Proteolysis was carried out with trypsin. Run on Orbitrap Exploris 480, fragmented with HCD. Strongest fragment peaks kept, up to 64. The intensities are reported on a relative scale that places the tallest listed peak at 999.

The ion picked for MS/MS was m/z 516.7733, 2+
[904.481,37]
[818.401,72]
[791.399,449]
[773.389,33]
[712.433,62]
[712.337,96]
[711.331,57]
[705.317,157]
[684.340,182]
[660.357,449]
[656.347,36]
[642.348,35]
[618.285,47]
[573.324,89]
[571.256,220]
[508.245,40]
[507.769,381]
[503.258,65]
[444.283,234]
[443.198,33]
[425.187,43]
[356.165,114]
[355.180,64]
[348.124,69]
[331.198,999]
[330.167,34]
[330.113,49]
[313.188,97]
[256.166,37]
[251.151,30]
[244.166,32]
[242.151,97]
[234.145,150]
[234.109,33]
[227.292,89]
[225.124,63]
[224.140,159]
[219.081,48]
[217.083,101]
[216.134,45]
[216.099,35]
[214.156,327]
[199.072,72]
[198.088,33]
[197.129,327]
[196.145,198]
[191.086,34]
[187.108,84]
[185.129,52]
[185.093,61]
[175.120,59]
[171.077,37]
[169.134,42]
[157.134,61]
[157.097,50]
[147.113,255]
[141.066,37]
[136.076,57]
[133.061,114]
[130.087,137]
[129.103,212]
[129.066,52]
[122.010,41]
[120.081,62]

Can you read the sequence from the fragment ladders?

Precursor m/z 516.7733, charge 2+, neutral mass 1031.532 Da.

Stepping through the y ions from the C-terminus, beginning from water plus a proton (19.018):
y1 147.113: +128.095 = K
y2 234.145: +87.032 = S
y3 331.198: +97.053 = P
y4 444.283: +113.085 = L/I
y5 573.324: +129.041 = E
y6 660.357: +87.033 = S
y7 791.399: +131.042 = M
y8 904.481: +113.082 = L/I
Taking the last y ion from MH+ leaves 128.06 = Q

Sequence matched: QLMSELPSK (theoretical mass 1031.532 Da). The mass differences alone cannot distinguish L from I.

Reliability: 99%
Fragment matches: 129.103 -> y1-H2O; 130.087 -> y1-NH3; 147.113 -> y1; 157.097 -> internal-PS-CO; 185.093 -> internal-PS; 191.086 -> internal-MS-CO; 199.072 -> internal-SE-H2O; 214.156 -> a2; 216.134 -> y2-H2O; 217.083 -> internal-SE; 219.081 -> internal-MS; 224.140 -> b2-H2O; 225.124 -> b2-NH3; 234.145 -> y2; 242.151 -> b2; 313.188 -> y3-H2O; 330.113 -> internal-MSE-H2O; 330.167 -> internal-SEL; 331.198 -> y3; 348.124 -> internal-MSE; 355.180 -> b3-H2O; 356.165 -> b3-NH3; 443.198 -> b4-NH3; 444.283 -> y4; 507.769 -> prec-H2O++; 571.256 -> b5-H2O; 573.324 -> y5; 642.348 -> y6-H2O; 660.357 -> y6; 684.340 -> b6-H2O; 773.389 -> y7-H2O; 791.399 -> y7; 904.481 -> y8